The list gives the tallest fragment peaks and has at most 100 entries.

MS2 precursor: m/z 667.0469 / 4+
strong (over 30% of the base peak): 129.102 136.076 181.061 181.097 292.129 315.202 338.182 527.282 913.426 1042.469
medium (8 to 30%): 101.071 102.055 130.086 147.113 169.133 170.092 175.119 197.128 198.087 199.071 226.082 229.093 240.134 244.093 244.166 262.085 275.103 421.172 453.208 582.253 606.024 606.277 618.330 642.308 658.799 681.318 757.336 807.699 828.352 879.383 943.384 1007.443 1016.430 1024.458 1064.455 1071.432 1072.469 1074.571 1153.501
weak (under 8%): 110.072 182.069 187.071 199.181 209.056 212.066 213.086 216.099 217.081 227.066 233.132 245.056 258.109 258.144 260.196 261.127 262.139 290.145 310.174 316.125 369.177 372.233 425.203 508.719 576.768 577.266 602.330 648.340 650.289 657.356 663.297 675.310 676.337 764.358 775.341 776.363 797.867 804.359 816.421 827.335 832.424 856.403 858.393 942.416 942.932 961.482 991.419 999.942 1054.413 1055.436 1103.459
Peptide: ENPPVEDSSDEDDKRNQGNLYDK at M+1
Conf.: 0.90
Elemental formula: C108H166N32O47
Calculated mass: 2663.1583 Da
Backbone bonds with an ion: 10 of 22
Source protein: Dolichyl-diphosphooligosaccharide--protein glycosyltransferase subunit STT3B (STT3B, Q8TCJ2)
Order not shown by the fragments: E1-N2, P4-V5, S8-D10, E11-D13, K14-L20
Ions assigned:
m/z 147.113: y1
m/z 262.139: y2
m/z 425.203: y3
m/z 618.330: y10(2+)
m/z 797.867: y13(2+)
m/z 942.416: y16(2+)
m/z 999.942: y17(2+)
m/z 1064.455: y18(2+)
m/z 775.341: y20(3+)
m/z 807.699: y21(3+)
m/z 606.024: y21(4+)
m/z 244.093: b2
m/z 129.102: y1-H2O
m/z 130.086: y1-NH3
m/z 991.419: y17-NH3(2+)
m/z 1153.501: y20-H2O(2+)
m/z 226.082: b2-H2O
m/z 227.066: b2-NH3
m/z 421.172: b4-NH3
m/z 1055.436: b19-NH3(2+)
m/z 102.055: a1
m/z 216.099: a2
m/z 101.071: Imm-Q
m/z 136.076: Imm-Y
m/z 606.277: y21(4+) M+1

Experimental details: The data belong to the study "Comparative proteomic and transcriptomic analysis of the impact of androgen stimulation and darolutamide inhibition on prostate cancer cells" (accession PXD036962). The analysed material came from Homo sapiens. Experimental condition: strain: VCaP; material: prostate cancer cell line. The proteins had been digested by trypsin. The measurements used Q Exactive Plus as the mass spectrometer and HCD for fragmentation.